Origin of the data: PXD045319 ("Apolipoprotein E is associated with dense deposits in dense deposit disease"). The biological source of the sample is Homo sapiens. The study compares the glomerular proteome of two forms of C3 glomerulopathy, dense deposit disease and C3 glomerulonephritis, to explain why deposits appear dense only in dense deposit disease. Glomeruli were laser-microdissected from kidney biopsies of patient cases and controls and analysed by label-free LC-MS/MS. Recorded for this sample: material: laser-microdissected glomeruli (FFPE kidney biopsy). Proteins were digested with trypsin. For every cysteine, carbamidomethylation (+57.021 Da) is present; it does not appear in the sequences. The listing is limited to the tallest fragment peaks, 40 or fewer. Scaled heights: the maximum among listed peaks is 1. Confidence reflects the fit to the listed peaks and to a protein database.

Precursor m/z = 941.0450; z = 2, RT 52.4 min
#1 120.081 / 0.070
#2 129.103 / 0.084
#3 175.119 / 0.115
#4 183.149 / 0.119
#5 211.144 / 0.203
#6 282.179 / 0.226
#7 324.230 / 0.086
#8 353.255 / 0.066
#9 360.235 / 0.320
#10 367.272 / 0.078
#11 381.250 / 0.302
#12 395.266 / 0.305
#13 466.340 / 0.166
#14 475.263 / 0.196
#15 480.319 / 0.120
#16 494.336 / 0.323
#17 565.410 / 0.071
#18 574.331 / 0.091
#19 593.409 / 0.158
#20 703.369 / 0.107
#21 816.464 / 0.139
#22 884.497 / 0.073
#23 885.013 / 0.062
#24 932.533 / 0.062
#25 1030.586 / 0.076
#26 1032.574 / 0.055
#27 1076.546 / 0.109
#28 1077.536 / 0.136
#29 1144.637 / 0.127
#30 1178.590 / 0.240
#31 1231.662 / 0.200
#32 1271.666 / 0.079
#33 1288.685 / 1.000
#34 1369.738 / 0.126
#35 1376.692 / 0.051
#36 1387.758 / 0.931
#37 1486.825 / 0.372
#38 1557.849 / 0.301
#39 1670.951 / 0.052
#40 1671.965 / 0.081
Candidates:
1. LPLAVVGSNTIIEVN[Deamidated]GKR | 0.98
Monoisotopic mass: 1880.0731 Da; Bond coverage: 15 of 17; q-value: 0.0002; Source protein: Septin-7 (SEPTIN7, Q16181); Protein positions: 244-261
Fragment matches:
- 175.119: y1
- 183.149: a2
- 211.144: b2
- 282.179: PLA internal
- 324.230: b3
- 360.235: y3
- 367.272: a4
- 381.250: PLAV internal
- 395.266: b4
- 466.340: a5
- 475.263: y4
- 480.319: PLAVV internal
- 494.336: b5
- 565.410: a6
- 574.331: y5
- 593.409: b6
- 703.369: y6
- 816.464: y7
- 884.497: y17++
- 932.533: precursor-NH3++
- 1030.586: y9
- 1144.637: y10
- 1231.662: y11
- 1271.666: y12-NH3
- 1288.685: y12
- 1369.738: y13-H2O
- 1387.758: y13
- 1486.825: y14
- 1557.849: y15
- 1670.951: y16
- 1671.965: y16 isotope